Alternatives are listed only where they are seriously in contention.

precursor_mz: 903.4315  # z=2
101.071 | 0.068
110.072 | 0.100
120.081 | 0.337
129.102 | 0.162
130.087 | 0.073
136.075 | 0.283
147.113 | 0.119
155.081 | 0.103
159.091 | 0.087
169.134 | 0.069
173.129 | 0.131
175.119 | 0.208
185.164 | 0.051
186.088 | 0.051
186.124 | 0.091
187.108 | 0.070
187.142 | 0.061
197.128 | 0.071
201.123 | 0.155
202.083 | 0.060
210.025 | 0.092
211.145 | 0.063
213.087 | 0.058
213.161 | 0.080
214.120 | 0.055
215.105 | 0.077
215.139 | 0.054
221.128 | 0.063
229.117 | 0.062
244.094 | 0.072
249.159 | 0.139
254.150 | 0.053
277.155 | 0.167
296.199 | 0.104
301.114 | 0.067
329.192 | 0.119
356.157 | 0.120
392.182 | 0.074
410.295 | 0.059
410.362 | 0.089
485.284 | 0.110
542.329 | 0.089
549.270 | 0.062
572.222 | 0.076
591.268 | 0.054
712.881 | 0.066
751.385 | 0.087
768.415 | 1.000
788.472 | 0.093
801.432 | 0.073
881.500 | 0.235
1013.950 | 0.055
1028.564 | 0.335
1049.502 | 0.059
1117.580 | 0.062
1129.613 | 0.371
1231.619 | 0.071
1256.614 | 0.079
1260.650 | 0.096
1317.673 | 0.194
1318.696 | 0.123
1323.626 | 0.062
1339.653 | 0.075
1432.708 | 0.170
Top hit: TSGGADGMTFLPWGVGPR, 99%
Mods: none; Elemental formula: C80H120N22O24S; Calculated monoisotopic mass: 1804.8567 Da; Backbone bonds with an ion: 10 of 17; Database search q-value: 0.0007; Protein: Cytochrome P450 (DPMN_034760, A0A9D4MAP6); Protein positions: 438-455; Observed mass: 1804.848 Da; Residues whose order the peaks leave open: T1-A5, P12-W13, G14-V15, G16-P17
Peak annotations:
ion	m/z
imm. F	120.08
int GP	155.08
imm. W	159.09
y1	175.12
int GGA	186.09
int SGG	202.08
int LP	211.15
int GVG	214.12
int GAD	244.09
int VGP	254.15
int GGAD	301.11
y3	329.19
b5-18	356.16
y5	485.28
y7-17	751.39
y7	768.42
y8	881.50
y9	1028.56
y10	1129.61
y11	1260.65
y12	1317.67
y13	1432.71

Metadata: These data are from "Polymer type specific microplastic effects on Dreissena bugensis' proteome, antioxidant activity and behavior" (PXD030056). Organism of origin: Dreissena rostriformis bugensis. The sample: material: digestive gland. The protein sample was treated with trypsin for digestion. Which instrument? Q Exactive HF-X.